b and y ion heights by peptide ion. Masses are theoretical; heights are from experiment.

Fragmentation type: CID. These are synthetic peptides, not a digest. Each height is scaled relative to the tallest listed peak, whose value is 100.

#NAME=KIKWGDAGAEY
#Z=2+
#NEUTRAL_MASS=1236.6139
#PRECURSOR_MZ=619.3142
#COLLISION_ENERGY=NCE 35
1109.526 <19> [y_10+]
1056.547 <19> [b_10+]
996.442 <26> [y_9+]
927.505 <39> [b_9+]
868.347 <21> [y_8+]
856.468 <8> [b_8+]
799.446 <14> [b_7+]
728.409 <27> [b_6+]
682.268 <5> [y_7+]
556.361 <6> [b_4+]
555.267 <2> [y_10++]
528.777 <100> [b_10++]
510.219 <10> [y_5+]
498.725 <2> [y_9++]
464.256 <9> [b_9++]
439.182 <2> [y_4+]
428.737 <4> [b_8++]
400.227 <2> [b_7++]
382.161 <1> [y_3+]
370.281 <9> [b_3+]
311.124 <4> [y_2+]
242.186 <6> [b_2+]
182.081 <4> [y_1+]
//

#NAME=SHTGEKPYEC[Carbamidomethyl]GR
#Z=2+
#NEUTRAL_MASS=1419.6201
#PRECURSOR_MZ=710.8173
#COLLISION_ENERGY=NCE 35
1196.536 <41> [y_10+]
1095.489 <52> [y_9+]
1038.467 <3> [y_8+]
1029.464 <7> [b_9+]
909.425 <34> [y_7+]
781.330 <100> [y_6+]
684.277 <48> [y_5+]
667.301 <10> [y_11++]
640.305 <28> [b_6+]
623.761 <10> [b_11++]
598.772 <31> [y_10++]
512.210 <17> [b_5+]
455.216 <3> [y_7++]
392.171 <14> [y_3+]
326.146 <14> [b_3+]
225.098 <10> [b_2+]
//

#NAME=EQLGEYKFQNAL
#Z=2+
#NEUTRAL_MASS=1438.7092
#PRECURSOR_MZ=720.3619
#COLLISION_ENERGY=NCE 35
1237.585 <4> [b_10+]
1182.615 <38> [y_10+]
1123.542 <32> [b_9+]
1069.531 <57> [y_9+]
1012.510 <17> [y_8+]
995.483 <15> [b_8+]
883.467 <94> [y_7+]
848.415 <11> [b_7+]
655.841 <19> [y_11++]
654.815 <100> [b_11++]
619.296 <17> [b_10++]
592.309 <64> [y_5+]
562.275 <2> [b_9++]
557.257 <21> [b_5+]
535.269 <2> [y_9++]
498.245 <2> [b_8++]
445.241 <11> [y_4+]
442.237 <4> [y_7++]
428.214 <9> [b_4+]
371.193 <9> [b_3+]
317.182 <21> [y_3+]
258.108 <11> [b_2+]
//

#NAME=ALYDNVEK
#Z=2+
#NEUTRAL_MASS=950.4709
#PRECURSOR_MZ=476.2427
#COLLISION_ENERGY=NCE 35
805.373 <3> [b_7+]
767.357 <100> [y_6+]
604.294 <13> [y_5+]
489.267 <2> [y_4+]
463.219 <2> [b_4+]
440.724 <5> [y_7++]
384.182 <13> [y_6++]
375.224 <2> [y_3+]
348.192 <3> [b_3+]
276.155 <1> [y_2+]
185.128 <22> [b_2+]
//

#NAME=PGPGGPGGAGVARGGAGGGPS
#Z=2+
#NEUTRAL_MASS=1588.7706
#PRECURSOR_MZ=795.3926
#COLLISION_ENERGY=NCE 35
1435.704 <2> [y_19+]
1387.682 <2> [b_19+]
1338.651 <4> [y_18+]
1281.629 <8> [y_17+]
1224.608 <30> [y_16+]
1216.618 <3> [b_16+]
1145.581 <2> [b_15+]
1127.555 <5> [y_15+]
1088.560 <1> [b_14+]
1070.534 <12> [y_14+]
1031.538 <6> [b_13+]
1013.512 <9> [y_13+]
942.475 <26> [y_12+]
885.454 <4> [y_11+]
875.437 <2> [b_12+]
786.385 <19> [y_10+]
746.866 <22> [y_20++]
742.871 <5> [b_20++]
718.355 <100> [y_19++]
715.348 <7> [y_9+]
694.345 <8> [b_19++]
669.829 <2> [y_18++]
665.834 <5> [b_18++]
648.310 <5> [b_9+]
641.318 <7> [y_17++]
637.323 <3> [b_17++]
612.808 <9> [y_16++]
608.813 <5> [b_16++]
559.247 <7> [y_8+]
502.226 <7> [y_7+]
445.204 <1> [y_6+]
374.167 <1> [y_5+]
366.177 <7> [b_5+]
309.156 <2> [b_4+]
//

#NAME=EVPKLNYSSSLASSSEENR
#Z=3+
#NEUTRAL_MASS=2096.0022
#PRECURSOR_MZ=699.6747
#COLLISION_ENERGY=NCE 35
1218.636 <4> [b_11+]
1105.552 <5> [b_10+]
992.464 <4> [y_9+]
984.487 <4> [y_18++]
961.953 <11> [b_18++]
934.953 <7> [y_17++]
931.488 <4> [b_8+]
904.931 <28> [b_17++]
886.427 <4> [y_16++]
879.380 <47> [y_8+]
844.456 <5> [b_7+]
840.410 <23> [b_16++]
822.379 <4> [y_15++]
808.343 <72> [y_7+]
775.888 <23> [b_15++]
732.372 <23> [b_14++]
721.311 <40> [y_6+]
688.856 <68> [b_13++]
681.393 <68> [b_6+]
645.340 <100> [b_12++]
634.279 <49> [y_5+]
627.284 <9> [y_12++]
609.822 <37> [b_11++]
583.768 <7> [y_11++]
567.350 <2> [b_5+]
553.280 <9> [b_10++]
547.247 <28> [y_4+]
540.252 <4> [y_10++]
496.736 <4> [y_9++]
454.266 <2> [b_4+]
440.194 <5> [y_8++]
422.732 <2> [b_7++]
418.204 <16> [y_3+]
289.162 <7> [y_2+]
229.118 <2> [b_2+]
//

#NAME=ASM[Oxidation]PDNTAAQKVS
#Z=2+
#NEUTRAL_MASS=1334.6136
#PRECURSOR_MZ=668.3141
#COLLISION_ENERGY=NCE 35
1131.510 <8> [b_11+]
1030.516 <85> [y_10+]
1003.415 <30> [b_10+]
933.464 <1> [y_9+]
875.356 <7> [b_9+]
818.437 <8> [y_8+]
804.319 <8> [b_8+]
733.282 <5> [b_7+]
704.394 <4> [y_7+]
632.234 <8> [b_6+]
615.793 <100> [b_12++]
603.346 <10> [y_6+]
589.280 <45> [y_11++]
566.259 <12> [b_11++]
532.309 <13> [y_5+]
518.192 <4> [b_5+]
515.762 <8> [y_10++]
461.272 <8> [y_4+]
333.213 <16> [y_3+]
306.112 <8> [b_3+]
//

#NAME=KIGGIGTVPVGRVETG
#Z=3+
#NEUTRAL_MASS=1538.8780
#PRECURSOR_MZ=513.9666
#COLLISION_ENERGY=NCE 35
814.442 <27> [y_8+]
732.930 <3> [b_15++]
726.451 <46> [b_8+]
717.389 <2> [y_7+]
682.406 <19> [b_14++]
627.382 <5> [b_7+]
618.321 <9> [y_6+]
568.351 <2> [b_12++]
461.790 <4> [b_10++]
457.259 <2> [y_9++]
412.255 <5> [b_9++]
407.725 <100> [y_8++]
363.729 <12> [b_8++]
177.087 <2> [y_2+]
//

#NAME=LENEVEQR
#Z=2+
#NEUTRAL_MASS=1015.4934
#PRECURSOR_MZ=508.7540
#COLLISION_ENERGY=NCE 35
903.417 <4> [y_7+]
842.389 <4> [b_7+]
774.374 <100> [y_6+]
714.330 <7> [b_6+]
660.331 <12> [y_5+]
585.288 <13> [b_5+]
531.289 <28> [y_4+]
486.219 <17> [b_4+]
452.212 <5> [y_7++]
432.220 <33> [y_3+]
387.691 <16> [y_6++]
357.177 <5> [b_3+]
303.178 <13> [y_2+]
243.134 <31> [b_2+]
175.119 <4> [y_1+]
//

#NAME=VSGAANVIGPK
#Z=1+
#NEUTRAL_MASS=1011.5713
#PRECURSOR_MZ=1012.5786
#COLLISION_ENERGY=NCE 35
913.510 <21> [y_10+]
866.473 <21> [b_10+]
826.478 <74> [y_9+]
769.420 <50> [b_9+]
712.399 <68> [b_8+]
698.420 <33> [y_7+]
627.382 <29> [y_6+]
599.315 <39> [b_7+]
513.340 <25> [y_5+]
500.246 <24> [b_6+]
414.271 <100> [y_4+]
386.203 <5> [b_5+]
315.166 <2> [b_4+]
301.187 <19> [y_3+]
//

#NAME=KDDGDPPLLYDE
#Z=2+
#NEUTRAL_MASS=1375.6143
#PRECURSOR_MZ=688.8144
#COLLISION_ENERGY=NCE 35
1229.568 <14> [b_11+]
1133.500 <1> [y_10+]
1114.542 <50> [b_10+]
961.451 <2> [y_8+]
951.478 <77> [b_9+]
846.424 <100> [y_7+]
838.394 <46> [b_8+]
749.372 <6> [y_6+]
725.310 <2> [b_7+]
652.319 <5> [y_5+]
628.257 <5> [b_6+]
615.288 <34> [b_11++]
557.774 <17> [b_10++]
539.235 <29> [y_4+]
531.205 <99> [b_5+]
476.243 <5> [b_9++]
426.151 <28> [y_3+]
359.156 <2> [b_3+]
263.087 <22> [y_2+]
//

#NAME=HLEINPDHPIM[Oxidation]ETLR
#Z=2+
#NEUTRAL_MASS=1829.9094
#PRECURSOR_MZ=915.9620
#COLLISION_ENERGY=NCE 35
1656.805 <3> [b_14+]
1580.774 <13> [y_13+]
1451.731 <20> [y_12+]
1442.673 <3> [b_12+]
1338.647 <37> [y_11+]
1224.604 <87> [y_10+]
1166.595 <7> [b_10+]
1127.551 <7> [y_9+]
1012.524 <100> [y_8+]
956.458 <37> [b_8+]
875.466 <93> [y_7+]
847.433 <13> [y_14++]
819.400 <73> [b_7+]
790.891 <40> [y_13++]
726.369 <7> [y_12++]
665.329 <3> [y_5+]
612.806 <7> [y_10++]
607.320 <50> [b_5+]
518.293 <3> [y_4+]
493.277 <20> [b_4+]
389.251 <7> [y_3+]
380.193 <10> [b_3+]
//

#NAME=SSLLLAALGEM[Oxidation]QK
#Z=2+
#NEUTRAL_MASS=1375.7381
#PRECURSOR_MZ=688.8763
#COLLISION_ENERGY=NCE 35
1230.640 <8> [b_12+]
1102.581 <6> [b_11+]
1089.597 <1> [y_10+]
976.513 <11> [y_9+]
955.546 <22> [b_10+]
863.429 <25> [y_8+]
826.503 <23> [b_9+]
792.392 <25> [y_7+]
769.482 <54> [b_8+]
721.355 <30> [y_6+]
656.398 <30> [b_7+]
608.271 <100> [y_5+]
601.844 <2> [y_11++]
585.361 <12> [b_6+]
551.249 <32> [y_4+]
514.324 <11> [b_5+]
422.207 <25> [y_3+]
401.239 <6> [b_4+]
288.155 <2> [b_3+]
275.171 <2> [y_2+]
//

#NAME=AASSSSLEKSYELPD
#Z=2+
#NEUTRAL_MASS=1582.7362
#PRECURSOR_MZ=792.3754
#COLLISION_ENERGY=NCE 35
1354.637 <52> [y_12+]
1353.653 <100> [b_13+]
1240.569 <15> [b_12+]
1180.573 <1> [y_10+]
1111.527 <5> [b_11+]
1093.541 <2> [y_9+]
980.457 <5> [y_8+]
948.463 <3> [b_10+]
861.431 <3> [b_9+]
851.415 <4> [y_7+]
756.857 <1> [y_14++]
733.336 <3> [b_8+]
725.857 <9> [b_14++]
723.320 <2> [y_6+]
721.338 <2> [y_13++]
677.822 <13> [y_12++]
636.288 <3> [y_5+]
620.788 <8> [b_12++]
604.294 <2> [b_7+]
473.224 <2> [y_4+]
344.182 <7> [y_3+]
231.098 <16> [y_2+]
//